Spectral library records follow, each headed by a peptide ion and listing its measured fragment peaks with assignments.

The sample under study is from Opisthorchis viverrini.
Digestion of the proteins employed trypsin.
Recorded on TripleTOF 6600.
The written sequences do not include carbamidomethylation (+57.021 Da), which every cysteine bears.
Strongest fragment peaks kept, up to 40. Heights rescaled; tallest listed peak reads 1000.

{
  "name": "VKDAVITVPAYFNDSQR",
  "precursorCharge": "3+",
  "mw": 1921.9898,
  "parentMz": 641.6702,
  "ms2": [[129.10, 53], [136.07, 89, "Y immonium"], [141.10, 63], [169.10, 92], [414.25, 60], [505.23, 76, "y4"], [513.30, 117, "b5"], [549.77, 123], [581.33, 54], [596.34, 79], [619.26, 92], [619.28, 198, "y5"], [619.31, 74], [626.40, 63, "b6"], [627.38, 76], [695.42, 74], [705.38, 58], [709.42, 263, "b7-H2O"], [709.43, 78], [727.42, 266], [727.45, 60, "b7"], [766.32, 88], [766.33, 63], [766.35, 282, "y6"], [808.47, 117], [808.49, 131, "b8-H2O"], [826.51, 358, "b8"], [929.39, 233], [929.43, 186, "y7"], [994.61, 92, "b10"], [995.59, 65], [1000.47, 198, "y8"], [1001.43, 74], [1080.46, 87], [1097.44, 82], [1097.49, 493], [1097.51, 1000, "y9"], [1097.53, 325], [1157.70, 65], [1281.68, 113]]
}
How sure: 99%